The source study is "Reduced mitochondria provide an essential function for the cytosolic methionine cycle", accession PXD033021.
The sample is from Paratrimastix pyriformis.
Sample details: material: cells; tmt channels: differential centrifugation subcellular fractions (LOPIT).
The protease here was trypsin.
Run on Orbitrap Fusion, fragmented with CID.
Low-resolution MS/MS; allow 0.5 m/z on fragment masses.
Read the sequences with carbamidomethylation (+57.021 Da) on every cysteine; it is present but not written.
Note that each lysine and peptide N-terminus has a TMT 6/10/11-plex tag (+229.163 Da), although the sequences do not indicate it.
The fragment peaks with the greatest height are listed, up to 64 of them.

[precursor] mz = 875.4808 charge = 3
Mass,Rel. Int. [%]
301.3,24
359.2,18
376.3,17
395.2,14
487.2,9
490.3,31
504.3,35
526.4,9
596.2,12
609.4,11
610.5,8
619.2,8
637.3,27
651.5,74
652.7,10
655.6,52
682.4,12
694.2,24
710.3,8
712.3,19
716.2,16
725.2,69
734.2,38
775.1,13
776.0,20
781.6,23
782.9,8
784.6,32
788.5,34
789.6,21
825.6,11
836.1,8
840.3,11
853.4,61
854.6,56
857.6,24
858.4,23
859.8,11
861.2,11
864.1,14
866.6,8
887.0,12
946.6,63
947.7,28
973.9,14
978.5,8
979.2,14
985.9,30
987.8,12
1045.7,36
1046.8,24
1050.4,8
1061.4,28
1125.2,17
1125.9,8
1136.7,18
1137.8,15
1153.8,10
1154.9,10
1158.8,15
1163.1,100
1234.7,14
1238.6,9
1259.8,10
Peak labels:
* 376.3 = y1 +K
* 504.3 = y2 +Q
* 651.5 = y3 +F
* 788.5 = y4 +H
* 946.6 = y6 +AS
* 1045.7 = y7 +V
* 1158.8 = y8 +L
* 1259.8 = y9 +T
* 887.0 = y13++
* 985.9 = y15++ +PT
* 1050.4 = y16++ +E
* 301.3 = b1 +A
* 526.4 = b3 +PQ
* 655.6 = b4 +E
* 853.4 = b6 +PT
* 1136.7 = b8 +PW
* 734.2 = b11++ +TQT
* 840.3 = b13++ +LV
* 987.8 = b16++ +ASH
* 1061.4 = b17++ +F
* 1125.2 = b18++ +Q
* 359.2 = y1-NH3
* 857.6 = y5-H2O
* 725.2 = b11-H2O++
* 781.6 = b12-H2O++
* 866.6 = b14-H2O++
* 978.5 = b16-H2O++
* 825.6 = a6
* 652.7 = y3 iso1
* 789.6 = y4 iso1
* 947.7 = y6 iso1
* 1046.8 = y7 iso1
* 1137.8 = b8 iso1
Likeliest peptide: APQEPTPWTQTLVASHFQK (prob. 0.99)
Modified residues: only the fixed ones; Molecular formula: C115[13C]8H188N28[15N]2O33; Intensity explained: 60%; Bond coverage: 13 of 18; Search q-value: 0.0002; From protein: Carboxylesterase family protein (PAPYR_9605, A0ABQ8U7Z7); Protein positions: 105-123; Species: Paratrimastix pyriformis; Neutral mass: 2623.421 Da; Stretches of unproven order: P2-Q3, P5-T6, P7-W8, T9-Q10, A14-S15